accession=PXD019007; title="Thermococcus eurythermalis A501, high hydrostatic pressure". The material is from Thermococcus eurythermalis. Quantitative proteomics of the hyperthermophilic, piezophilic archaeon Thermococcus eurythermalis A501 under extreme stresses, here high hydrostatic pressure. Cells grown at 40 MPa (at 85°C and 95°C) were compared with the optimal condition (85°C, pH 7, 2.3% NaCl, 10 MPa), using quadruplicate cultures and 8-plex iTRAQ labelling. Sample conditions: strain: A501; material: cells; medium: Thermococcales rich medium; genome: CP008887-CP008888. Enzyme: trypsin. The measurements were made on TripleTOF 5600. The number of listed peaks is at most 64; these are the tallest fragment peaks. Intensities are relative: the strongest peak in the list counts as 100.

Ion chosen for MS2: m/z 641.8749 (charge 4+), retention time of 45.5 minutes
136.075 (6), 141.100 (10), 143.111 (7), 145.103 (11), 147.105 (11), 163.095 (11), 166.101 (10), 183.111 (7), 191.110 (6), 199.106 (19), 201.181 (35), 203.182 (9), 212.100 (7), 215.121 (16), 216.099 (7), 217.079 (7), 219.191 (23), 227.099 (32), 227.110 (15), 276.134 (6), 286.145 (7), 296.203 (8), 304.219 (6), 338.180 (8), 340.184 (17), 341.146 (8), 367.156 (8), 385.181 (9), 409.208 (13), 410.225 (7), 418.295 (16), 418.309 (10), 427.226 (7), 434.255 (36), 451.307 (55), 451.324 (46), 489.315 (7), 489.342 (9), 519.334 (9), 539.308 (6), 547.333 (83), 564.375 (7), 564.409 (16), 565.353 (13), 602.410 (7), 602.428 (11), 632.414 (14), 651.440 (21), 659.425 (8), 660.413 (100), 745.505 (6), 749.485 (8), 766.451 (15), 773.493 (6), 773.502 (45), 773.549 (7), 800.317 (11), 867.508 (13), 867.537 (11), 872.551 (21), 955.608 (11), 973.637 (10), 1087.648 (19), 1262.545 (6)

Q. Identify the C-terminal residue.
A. Residue: lysine (K).

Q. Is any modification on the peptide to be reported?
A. Yes, as follows: an iTRAQ 8-plex tag on the N-terminus and an iTRAQ 8-plex tag on K18.

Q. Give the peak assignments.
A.
451.324: y1
564.409: y2
651.440: y3
766.451: y4
867.508: y5
434.255: b1
547.333: b2
660.413: b3
773.502: b4
973.637: b6
1087.648: b7
955.608: b6-18
216.099: TN internal
340.184: PEI internal
341.146: NPE internal

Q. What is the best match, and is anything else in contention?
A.
1) (itraq8)-ELIIVTNPEISAITDSLK(itraq8) (firm)

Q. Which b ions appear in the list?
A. b1, b2, b3, b4, b6 and b7.

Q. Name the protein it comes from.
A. ATP-binding protein (TEU_10955, A0A097QWG2), residues 136 to 153.

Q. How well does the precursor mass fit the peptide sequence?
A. The m/z calculates to 641.8806, so the error is -8.9 ppm.